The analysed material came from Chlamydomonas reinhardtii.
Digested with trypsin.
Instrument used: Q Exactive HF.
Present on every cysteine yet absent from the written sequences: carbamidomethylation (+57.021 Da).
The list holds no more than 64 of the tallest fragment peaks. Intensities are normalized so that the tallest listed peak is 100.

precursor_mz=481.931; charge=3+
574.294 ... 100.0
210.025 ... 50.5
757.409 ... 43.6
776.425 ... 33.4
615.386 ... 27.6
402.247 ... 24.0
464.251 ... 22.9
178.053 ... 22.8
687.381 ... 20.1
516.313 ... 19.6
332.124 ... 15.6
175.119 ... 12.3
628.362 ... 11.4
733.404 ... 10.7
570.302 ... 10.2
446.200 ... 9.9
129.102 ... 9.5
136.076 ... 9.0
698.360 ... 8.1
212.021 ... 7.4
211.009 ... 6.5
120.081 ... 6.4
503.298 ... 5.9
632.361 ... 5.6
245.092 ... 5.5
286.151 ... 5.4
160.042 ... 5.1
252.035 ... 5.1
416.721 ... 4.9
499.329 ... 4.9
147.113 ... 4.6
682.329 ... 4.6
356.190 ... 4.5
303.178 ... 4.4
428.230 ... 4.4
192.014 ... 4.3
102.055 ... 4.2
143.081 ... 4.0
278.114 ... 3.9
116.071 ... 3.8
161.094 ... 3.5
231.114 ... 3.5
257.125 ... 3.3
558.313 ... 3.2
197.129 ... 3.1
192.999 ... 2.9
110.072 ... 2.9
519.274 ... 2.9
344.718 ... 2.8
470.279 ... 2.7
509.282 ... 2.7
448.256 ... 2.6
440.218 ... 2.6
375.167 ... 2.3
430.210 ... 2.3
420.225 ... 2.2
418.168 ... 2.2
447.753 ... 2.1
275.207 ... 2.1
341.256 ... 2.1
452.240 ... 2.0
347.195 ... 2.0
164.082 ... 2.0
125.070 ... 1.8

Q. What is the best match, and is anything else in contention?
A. {"KLVSAEEIGDVQR": "confident"}

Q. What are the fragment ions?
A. imm E (102.055), y1 (175.119), y2-NH3 (286.151), y2 (303.178), b3 (341.256), y3 (402.247), b5 (499.329), y5 (574.294), b6 (628.362), y6 (687.381), b7 (757.409)

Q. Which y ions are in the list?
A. y1, y2, y3, y5 and y6.